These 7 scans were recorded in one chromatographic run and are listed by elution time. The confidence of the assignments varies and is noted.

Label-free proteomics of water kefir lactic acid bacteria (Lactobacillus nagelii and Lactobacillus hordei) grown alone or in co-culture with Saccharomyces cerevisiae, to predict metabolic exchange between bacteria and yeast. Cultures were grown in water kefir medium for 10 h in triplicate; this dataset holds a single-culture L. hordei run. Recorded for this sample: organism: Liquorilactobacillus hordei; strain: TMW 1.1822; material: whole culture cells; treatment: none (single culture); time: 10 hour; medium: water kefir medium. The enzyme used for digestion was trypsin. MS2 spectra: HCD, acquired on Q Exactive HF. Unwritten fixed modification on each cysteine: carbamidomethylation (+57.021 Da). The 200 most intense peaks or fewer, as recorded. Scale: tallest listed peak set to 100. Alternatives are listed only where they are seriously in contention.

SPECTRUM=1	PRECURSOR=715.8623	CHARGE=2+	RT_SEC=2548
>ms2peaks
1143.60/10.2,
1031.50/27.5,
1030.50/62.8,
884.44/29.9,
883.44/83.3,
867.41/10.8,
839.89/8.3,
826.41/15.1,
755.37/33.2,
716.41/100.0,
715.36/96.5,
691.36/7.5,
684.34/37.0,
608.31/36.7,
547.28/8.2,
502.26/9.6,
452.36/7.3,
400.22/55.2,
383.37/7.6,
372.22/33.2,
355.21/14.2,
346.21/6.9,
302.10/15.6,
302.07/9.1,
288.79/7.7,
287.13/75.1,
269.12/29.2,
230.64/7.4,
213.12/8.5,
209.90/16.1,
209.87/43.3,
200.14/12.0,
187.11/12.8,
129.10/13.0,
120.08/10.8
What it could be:
1) ATNLFGAAGSGQHAK selected as M+1 99%
Source protein: Oxidoreductase (BSQ49_11200, A0A3Q8CY86)
Annotated peaks:
imm(F) 120.08
y(1)-H2O 129.10
y(2)-H2O 200.14
b(3)-H2O 269.12
b(3) 287.13
y(3) 355.21
a(4) 372.22
b(4) 400.22
b(5) 547.28
y(7) 684.34
prec^2 715.36
y(8) 755.37
y(9) 826.41
y(10) 883.44
y(10) iso1 884.44
y(11) 1030.50
y(11) iso1 1031.50
y(12) 1143.60

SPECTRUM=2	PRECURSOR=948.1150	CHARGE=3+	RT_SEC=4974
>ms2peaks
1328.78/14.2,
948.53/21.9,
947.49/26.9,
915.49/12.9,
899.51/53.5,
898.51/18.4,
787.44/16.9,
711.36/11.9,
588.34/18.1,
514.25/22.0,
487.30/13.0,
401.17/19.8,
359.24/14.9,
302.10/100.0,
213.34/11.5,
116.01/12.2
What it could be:
1) AAEEIIYNEQSSGASNDFQQATQLAR selected as M+1 85%
Source protein: ATP-dependent zinc metalloprotease FtsH (ftsH, A0A3S6QMJ7)
Annotated peaks:
y(3) 359.24
b(4) 401.17
y(4) 487.30
b(5) 514.25
y(5) 588.34
y(7) 787.44
y(8) 915.49

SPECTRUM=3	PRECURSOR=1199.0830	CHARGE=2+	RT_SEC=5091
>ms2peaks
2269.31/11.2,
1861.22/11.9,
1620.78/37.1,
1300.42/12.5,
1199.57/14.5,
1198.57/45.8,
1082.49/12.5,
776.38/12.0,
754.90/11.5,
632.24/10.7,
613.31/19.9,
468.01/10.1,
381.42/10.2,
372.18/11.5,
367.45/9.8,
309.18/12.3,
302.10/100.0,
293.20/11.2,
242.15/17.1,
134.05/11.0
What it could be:
1) QIIEEYPAQELSAANYVGGTDK selected as M+1 60%
Annotated peaks:
b(2) 242.15
internal IEE 372.18
b(5) 613.31
b(6) 776.38
y(11) 1082.49
prec^2 1198.57
y(16) 1620.78

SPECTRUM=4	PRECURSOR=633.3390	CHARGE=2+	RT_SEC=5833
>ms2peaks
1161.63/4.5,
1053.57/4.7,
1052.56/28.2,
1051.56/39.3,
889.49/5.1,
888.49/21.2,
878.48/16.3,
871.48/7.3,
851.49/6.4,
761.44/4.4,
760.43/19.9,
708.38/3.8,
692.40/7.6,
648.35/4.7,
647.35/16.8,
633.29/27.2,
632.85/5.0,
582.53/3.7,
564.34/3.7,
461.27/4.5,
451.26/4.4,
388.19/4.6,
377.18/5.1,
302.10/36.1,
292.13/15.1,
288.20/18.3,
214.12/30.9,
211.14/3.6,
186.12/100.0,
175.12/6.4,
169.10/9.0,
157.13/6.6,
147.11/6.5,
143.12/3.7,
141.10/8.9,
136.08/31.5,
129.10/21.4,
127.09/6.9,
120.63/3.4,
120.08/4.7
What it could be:
1) NVYQLWNSLK selected as M+1 99%
Source protein: Xaa-Pro dipeptidyl-peptidase (pepX, A0A3Q8CS18)
Annotated peaks:
y(1)-H2O 129.10
imm(Y) 136.08
y(1) 147.11
a(2) 186.12
b(2) 214.12
internal YQ 292.13
b(3) 377.18
y(4) 461.27
y(5) 647.35
y(5) iso1 648.35
y(6) 760.43
y(6) iso1 761.44
y(7) 888.49
y(7) iso1 889.49
y(8) 1051.56
y(8) iso1 1052.56
y(8) iso2 1053.57

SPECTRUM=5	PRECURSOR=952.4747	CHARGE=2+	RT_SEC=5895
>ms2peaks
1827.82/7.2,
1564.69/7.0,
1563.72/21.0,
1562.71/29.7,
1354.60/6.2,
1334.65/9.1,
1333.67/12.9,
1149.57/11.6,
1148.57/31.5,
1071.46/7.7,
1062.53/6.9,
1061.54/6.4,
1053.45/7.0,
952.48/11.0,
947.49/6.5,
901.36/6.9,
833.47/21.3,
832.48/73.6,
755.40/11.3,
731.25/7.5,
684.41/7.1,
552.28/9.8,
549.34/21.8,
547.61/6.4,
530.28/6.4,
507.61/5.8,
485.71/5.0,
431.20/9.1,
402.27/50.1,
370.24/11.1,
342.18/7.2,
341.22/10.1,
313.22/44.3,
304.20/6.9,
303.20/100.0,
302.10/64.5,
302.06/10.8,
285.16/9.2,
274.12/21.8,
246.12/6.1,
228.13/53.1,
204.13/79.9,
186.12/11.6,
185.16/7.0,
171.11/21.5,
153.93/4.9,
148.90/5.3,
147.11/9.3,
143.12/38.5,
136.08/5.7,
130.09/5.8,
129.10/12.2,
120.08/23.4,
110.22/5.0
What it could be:
1) GLGIGGDGQSNDPWFVVGK selected as M+1 99%
Source protein: tRNA-specific 2-thiouridylase MnmA (mnmA, A0A3Q8CXR4)
Annotated peaks:
imm(F) 120.08
y(1)-H2O 129.10
y(1)-NH3 130.09
a(2) 143.12
y(1) 147.11
b(2) 171.11
y(2)-H2O 186.12
y(2) 204.13
b(3) 228.13
internal GIGG 285.16
y(3) 303.20
y(3) iso1 304.20
a(4) 313.22
b(4) 341.22
y(4) 402.27
y(5) 549.34
b(7)-H2O 552.28
y(7) 832.48
y(7) iso1 833.47
y(8) 947.49
b(12)-H2O 1053.45
y(9) 1061.54
b(12) 1071.46
y(10) 1148.57
y(10) iso1 1149.57
b(14) 1354.60
y(15) 1562.71
y(15) iso1 1563.72

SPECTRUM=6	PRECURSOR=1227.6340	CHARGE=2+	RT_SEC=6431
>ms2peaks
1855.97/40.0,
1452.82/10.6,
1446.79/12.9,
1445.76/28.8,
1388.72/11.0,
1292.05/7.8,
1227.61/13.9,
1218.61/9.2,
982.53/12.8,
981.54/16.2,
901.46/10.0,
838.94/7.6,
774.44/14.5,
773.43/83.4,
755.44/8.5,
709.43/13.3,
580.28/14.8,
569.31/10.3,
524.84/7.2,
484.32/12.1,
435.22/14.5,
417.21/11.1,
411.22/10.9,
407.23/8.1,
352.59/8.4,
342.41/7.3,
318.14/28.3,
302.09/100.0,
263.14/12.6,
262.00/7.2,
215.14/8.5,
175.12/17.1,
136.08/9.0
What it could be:
1) VYATYPIEAGGINSMIPIM(+15.99)VAAR selected as M+1 90%
Source protein: DUF917 domain-containing protein (BSQ49_05980, A0A3S6QP33)
Annotated peaks:
imm(Y) 136.08
y(1) 175.12
b(2) 263.14
internal M(+15.99)VA 318.14
a(4) 407.23
internal PIEA 411.22
b(4)-H2O 417.21
b(4) 435.22
b(5)-H2O 580.28
y(7)-CH4SO 709.43
y(7) 773.43
y(7) iso1 774.44
y(11) 1218.61
y(13) 1388.72
y(14) 1445.76
y(18) 1855.97

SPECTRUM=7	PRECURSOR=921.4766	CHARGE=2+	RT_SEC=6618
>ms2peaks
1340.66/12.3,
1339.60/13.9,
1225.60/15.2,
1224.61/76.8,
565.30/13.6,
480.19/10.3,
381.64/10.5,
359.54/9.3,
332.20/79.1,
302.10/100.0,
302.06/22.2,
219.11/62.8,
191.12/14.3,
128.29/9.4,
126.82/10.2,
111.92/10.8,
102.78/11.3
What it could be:
1) AFIVADPGMVQFGFVDK selected as M+1 85%
Source protein: Aldehyde-alcohol dehydrogenase (BSQ49_09535, A0A3Q8CY04)
Annotated peaks:
a(2) 191.12
b(2) 219.11
b(3) 332.20
y(5) 565.30
y(11) 1224.61
y(11) iso1 1225.60